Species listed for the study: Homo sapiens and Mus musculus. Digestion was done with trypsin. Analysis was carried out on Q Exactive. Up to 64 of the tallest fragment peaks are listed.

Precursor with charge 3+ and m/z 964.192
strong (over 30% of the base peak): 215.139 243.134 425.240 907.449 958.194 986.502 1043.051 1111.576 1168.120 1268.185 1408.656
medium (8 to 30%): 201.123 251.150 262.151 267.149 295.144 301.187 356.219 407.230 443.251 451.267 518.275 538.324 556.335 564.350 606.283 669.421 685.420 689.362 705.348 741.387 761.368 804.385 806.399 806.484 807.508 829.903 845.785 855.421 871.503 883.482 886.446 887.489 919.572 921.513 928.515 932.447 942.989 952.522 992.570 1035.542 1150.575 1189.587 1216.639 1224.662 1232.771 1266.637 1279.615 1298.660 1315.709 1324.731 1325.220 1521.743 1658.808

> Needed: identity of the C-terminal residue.
Residue: arginine (R).

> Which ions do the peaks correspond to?
1111.576 -> y19++ | 243.134 -> b2 | 958.194 -> parent-H2O+++ | 1168.120 -> y20++ | 1268.185 -> y22++ | 986.502 -> y17++ | 907.449 -> y8 | 425.240 -> b4-H2O | 1043.051 -> y18++ | 215.139 -> a2 | 1408.656 -> y12 | 1035.542 -> y9 | 262.151 -> y2 | 829.903 -> y14++ | 538.324 -> b5-H2O | 606.283 -> y5 | 806.484 -> b7 | 1150.575 -> y10 | 556.335 -> b5 | 443.251 -> b4 | 928.515 -> b16++ | 845.785 -> y22+++ | 1279.615 -> y11 | 1224.662 -> y21++ | 1521.743 -> y13 | 883.482 -> y23+++ | 761.368 -> y13++ | 1232.771 -> b11 | 685.420 -> b12++ | 705.348 -> y6 | 919.572 -> b8 | 356.219 -> b3 | 1658.808 -> y14 | 251.150 -> int LH | 1324.731 -> y23++ | 201.123 -> int IS | 886.446 -> y15++ | 806.399 -> y7 | 942.989 -> y16++ | 451.267 -> int SLLH | 669.421 -> b6 | 1315.709 -> y23-H2O++ | 992.570 -> b17++ | 518.275 -> y9++

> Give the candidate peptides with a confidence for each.
ELISLLHLSLLHLEEDKTTVSQESR
Confidence: near certain, 99%
Alternatives: none in contention